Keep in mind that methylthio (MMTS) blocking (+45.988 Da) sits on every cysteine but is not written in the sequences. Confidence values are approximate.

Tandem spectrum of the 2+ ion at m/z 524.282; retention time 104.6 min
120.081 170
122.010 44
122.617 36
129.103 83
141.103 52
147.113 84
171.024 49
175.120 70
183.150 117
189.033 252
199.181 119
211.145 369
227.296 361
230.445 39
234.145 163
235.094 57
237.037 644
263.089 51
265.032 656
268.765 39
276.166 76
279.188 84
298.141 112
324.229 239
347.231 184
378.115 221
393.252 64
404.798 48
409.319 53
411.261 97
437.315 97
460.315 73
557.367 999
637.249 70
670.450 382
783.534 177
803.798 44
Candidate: DCLLPLISK
How sure: 99%
Lower-ranked matches: none close
Modifications: only the fixed ones
Molecular formula: C46H82N10O13S2
Monoisotopic mass: 1046.5504 Da
Intensity explained: 74%
Measured neutral mass: 1046.549 Da
Ions assigned: y5 = 557.367; b2 = 265.032; a2 = 237.037; y6 = 670.450; int. LP = 211.145; int. LLP = 324.229; b3 = 378.115; y3 = 347.231; y7 = 783.534; y2 = 234.145; int. LP-CO = 183.150; int. LLPL = 437.315; int. PLIS = 411.261; y1 = 147.113; y5(2+) = 279.188; y1-H2O = 129.103; y4 = 460.315; int. CL-CO = 235.094; int. CL = 263.089

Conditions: In terms of species, the sample is from Arabidopsis thaliana. Experimental condition: strain: Col-0; material: seedlings, 7-day-old; extract: streptavidin pull-down of biotinylated proteins, on-bead trypsin digest. The digesting enzyme was trypsin. Instrument: Orbitrap Exploris 480; fragmentation: HCD.